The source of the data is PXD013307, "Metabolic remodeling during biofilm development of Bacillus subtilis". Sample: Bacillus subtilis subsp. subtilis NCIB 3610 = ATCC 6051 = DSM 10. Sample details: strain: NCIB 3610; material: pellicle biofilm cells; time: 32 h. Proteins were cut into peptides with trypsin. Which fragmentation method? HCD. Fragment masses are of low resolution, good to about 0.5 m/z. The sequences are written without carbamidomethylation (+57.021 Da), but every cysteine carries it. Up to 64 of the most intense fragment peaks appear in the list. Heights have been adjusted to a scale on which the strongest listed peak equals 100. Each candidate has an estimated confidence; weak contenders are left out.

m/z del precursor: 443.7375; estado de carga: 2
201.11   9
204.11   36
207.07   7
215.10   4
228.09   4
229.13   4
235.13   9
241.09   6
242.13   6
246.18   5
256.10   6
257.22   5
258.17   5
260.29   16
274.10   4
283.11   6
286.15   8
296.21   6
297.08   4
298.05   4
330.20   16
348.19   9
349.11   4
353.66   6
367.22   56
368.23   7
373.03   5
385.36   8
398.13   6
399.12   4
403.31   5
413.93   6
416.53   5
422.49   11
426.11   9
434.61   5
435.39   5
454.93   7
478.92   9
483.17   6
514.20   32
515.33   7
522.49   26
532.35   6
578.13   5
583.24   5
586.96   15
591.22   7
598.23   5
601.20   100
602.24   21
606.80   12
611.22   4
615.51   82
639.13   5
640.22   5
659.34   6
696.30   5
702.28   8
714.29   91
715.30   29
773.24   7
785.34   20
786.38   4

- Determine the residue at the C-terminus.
  K, lysine.

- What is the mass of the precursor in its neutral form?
  885.460 Da, found by subtracting 1.00728 from the m/z and multiplying the difference by 2.

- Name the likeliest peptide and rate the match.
  * TAISFYGK	99%

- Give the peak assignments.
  {"204.11": "y2", "258.17": "a3", "286.15": "b3", "367.22": "y3", "368.23": "y3 isotope", "514.20": "y4", "515.33": "y4 isotope", "583.24": "y5-H2O", "601.20": "y5", "602.24": "y5 isotope", "696.30": "y6-H2O", "714.29": "y6", "715.30": "y6 isotope", "785.34": "y7", "786.38": "y7 isotope"}

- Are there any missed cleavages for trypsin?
  None.

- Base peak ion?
  The peak at m/z 601.20 belongs to y5, i.e. the last 5 residues (SFYGK), charge 1+.